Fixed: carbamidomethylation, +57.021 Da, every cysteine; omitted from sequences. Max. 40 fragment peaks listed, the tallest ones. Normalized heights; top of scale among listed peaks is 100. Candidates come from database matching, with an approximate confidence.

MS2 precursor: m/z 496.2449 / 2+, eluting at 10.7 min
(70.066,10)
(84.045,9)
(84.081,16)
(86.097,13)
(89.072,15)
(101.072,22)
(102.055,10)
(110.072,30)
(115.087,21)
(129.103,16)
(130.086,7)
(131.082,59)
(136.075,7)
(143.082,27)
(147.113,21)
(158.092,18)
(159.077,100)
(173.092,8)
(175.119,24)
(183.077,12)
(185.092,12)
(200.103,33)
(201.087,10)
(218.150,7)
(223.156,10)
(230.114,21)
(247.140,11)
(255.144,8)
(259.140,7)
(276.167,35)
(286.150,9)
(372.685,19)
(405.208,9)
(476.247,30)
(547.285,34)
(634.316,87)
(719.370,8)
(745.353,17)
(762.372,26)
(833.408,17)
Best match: SAAQSAAETR
Est. probability: 0.99
Mods: none
Monoisotopic mass: 990.4730 Da
Error: +2.2 ppm
Explained intensity: 77%
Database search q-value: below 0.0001
Protein's organism: Caenorhabditis elegans
Residues whose order the peaks leave open: S1-A2
What each peak is:
ion	m/z
y1	175.119
y2	276.167
y3	405.208
y4	476.247
y5	547.285
y6	634.316
y7	762.372
y8	833.408
b2	159.077
b3	230.114
y1-NH3	158.092
y2-NH3	259.140
y7-NH3	745.353
y7-H2O 2+	372.685
a2	131.082
int. AA-CO	115.087
int. AA	143.082
int. AE-CO	173.092
int. AE-H2O	183.077
int. AQ	200.103
int. AE	201.087
Imm-E-H2O	84.045
Imm-Q	101.072
Imm-E	102.055

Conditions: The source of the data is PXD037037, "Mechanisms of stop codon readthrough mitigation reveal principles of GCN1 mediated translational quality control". Species listed for the study: Caenorhabditis elegans and Homo sapiens. Proteolysis: trypsin. Acquisition: HCD on Q Exactive HF.